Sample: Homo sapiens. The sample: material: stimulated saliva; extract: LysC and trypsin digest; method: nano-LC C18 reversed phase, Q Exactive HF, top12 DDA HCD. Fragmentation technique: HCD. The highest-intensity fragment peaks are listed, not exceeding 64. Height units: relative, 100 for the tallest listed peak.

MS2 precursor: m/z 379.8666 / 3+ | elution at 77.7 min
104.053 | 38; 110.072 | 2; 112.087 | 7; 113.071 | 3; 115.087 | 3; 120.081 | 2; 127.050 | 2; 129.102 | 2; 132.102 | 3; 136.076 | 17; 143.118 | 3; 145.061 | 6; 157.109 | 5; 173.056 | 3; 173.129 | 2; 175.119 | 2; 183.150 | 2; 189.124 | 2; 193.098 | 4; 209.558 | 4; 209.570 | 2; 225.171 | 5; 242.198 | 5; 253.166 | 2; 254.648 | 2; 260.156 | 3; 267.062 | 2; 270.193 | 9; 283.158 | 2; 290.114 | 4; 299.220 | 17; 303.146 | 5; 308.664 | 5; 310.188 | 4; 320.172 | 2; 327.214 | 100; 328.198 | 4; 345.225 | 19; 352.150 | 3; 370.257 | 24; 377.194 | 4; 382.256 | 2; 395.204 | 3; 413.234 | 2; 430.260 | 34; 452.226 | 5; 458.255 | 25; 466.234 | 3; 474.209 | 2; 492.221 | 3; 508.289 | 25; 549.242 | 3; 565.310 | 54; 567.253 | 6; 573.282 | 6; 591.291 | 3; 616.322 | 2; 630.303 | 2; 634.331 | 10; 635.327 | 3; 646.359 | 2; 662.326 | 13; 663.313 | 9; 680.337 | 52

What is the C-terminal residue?
It is leucine or isoleucine (L/I).

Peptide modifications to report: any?
Nope.

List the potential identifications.
RLGMDGYRGI
Probability: 99%

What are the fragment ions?
132.102 → y1+ +I
189.124 → y2+ +G
345.225 → y3+ +R
508.289 → y4+ +Y
254.648 → y4++
565.310 → y5+ +G
283.158 → y5++
680.337 → y6+ +D
270.193 → b2+ +RL
327.214 → b3+ +G
458.255 → b4+ +M
573.282 → b5+ +D
630.303 → b6+ +G
328.198 → y3-NH3+
662.326 → y6-H2O+
663.313 → y6-NH3+
253.166 → b2-NH3+
310.188 → b3-NH3+
466.234 → b8-H2O++
242.198 → a2+
299.220 → a3+
430.260 → a4+
145.061 → int. DG-CO
173.056 → int. DG
320.172 → int. YR
377.194 → int. GYR
492.221 → int. DGYR
104.053 → imm. M
112.087 → imm. R-NH3
136.076 → imm. Y

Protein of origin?
Lysozyme C (LYZ, P61626), residues 32 to 41.

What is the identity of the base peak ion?
Assignment for m/z 327.214: b3+, i.e. the first 3 residues (RLG), charge 1+.